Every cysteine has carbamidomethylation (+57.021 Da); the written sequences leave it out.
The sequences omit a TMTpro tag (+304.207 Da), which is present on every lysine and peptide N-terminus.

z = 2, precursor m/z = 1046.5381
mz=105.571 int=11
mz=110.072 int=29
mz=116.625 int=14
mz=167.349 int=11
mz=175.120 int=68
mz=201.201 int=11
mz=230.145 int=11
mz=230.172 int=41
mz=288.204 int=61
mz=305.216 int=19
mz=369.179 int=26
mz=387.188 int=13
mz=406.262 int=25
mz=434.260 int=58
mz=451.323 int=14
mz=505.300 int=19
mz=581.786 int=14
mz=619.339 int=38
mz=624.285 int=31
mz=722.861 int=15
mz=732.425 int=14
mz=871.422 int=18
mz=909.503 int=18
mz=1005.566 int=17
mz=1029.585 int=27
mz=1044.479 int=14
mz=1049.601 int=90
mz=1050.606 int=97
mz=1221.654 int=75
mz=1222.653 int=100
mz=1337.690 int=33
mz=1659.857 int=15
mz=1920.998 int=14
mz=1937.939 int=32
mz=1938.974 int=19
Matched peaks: 110.07 [H immonium] | 175.12 [y1] | 288.20 [y2] | 305.22 [cleaved tag] | 406.26 [a1] | 434.26 [b1] | 505.30 [b2] | 619.34 [b3] | 624.29 [b9++] | 732.43 [y6] | 871.42 [b5] | 1049.60 [y9] | 1050.61 [y9 isotope] | 1221.65 [y11] | 1222.65 [y11 isotope]
Interpretation: EANHDGDFGITLTELR, 99%
PTMs: only the fixed ones; Monoisotopic mass: 2091.0557 Da; Error: +2.8 ppm; Bond coverage: 9 of 15; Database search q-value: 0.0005; Protein's organism: Mus musculus; Order not fixed by the main ion series: H4-D5, G6-D7, F8-G9, T11-E14

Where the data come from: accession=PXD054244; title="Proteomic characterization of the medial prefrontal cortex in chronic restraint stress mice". In terms of species, the sample is from Mus musculus. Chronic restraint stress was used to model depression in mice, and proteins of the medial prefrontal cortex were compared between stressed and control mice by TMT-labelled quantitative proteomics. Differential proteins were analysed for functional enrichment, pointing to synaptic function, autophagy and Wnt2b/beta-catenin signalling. Experimental condition: material: medial prefrontal cortex. Enzyme used for proteolysis: trypsin. Analysis was carried out on Orbitrap Fusion Lumos.